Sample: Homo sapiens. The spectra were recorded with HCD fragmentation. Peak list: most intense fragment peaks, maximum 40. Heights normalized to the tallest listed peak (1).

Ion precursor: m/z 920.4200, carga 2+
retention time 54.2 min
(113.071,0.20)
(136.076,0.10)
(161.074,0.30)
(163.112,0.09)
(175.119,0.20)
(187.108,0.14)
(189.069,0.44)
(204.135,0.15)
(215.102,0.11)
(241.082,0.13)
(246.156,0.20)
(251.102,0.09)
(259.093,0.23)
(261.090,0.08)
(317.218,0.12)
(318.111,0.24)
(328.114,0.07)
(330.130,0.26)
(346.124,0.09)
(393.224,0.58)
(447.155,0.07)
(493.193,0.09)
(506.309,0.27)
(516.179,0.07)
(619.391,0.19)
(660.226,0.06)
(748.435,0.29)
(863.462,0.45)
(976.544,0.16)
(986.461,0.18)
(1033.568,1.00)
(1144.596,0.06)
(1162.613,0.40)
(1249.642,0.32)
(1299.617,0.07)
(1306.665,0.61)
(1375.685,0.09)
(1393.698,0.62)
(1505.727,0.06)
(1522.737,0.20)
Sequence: GMEESGSEGLDELIFAR
ID confidence: 90%
Modified residues: none | Elemental formula: C77H122N20O30S | Monoisotopic mass: 1838.8356 Da | Precursor error: -5.5 ppm | Bond coverage: 15 of 16 | Measured neutral mass: 1838.825 Da
Matched peaks:
  161.074 a2
  175.119 y1
  189.069 b2
  241.082 int(EE-H2O)
  246.156 y2
  259.093 int(EE)
  261.090 int(ME)
  318.111 b3
  328.114 int(EES-H2O)
  346.124 int(EES)
  393.224 y3
  447.155 b4
  506.309 y4
  516.179 b5-H2O
  619.391 y5
  660.226 b7-H2O
  748.435 y6
  863.462 y7
  976.544 y8
  1033.568 y9
  1144.596 y10-H2O
  1162.613 y10
  1249.642 y11
  1306.665 y12
  1375.685 y13-H2O
  1393.698 y13
  1522.737 y14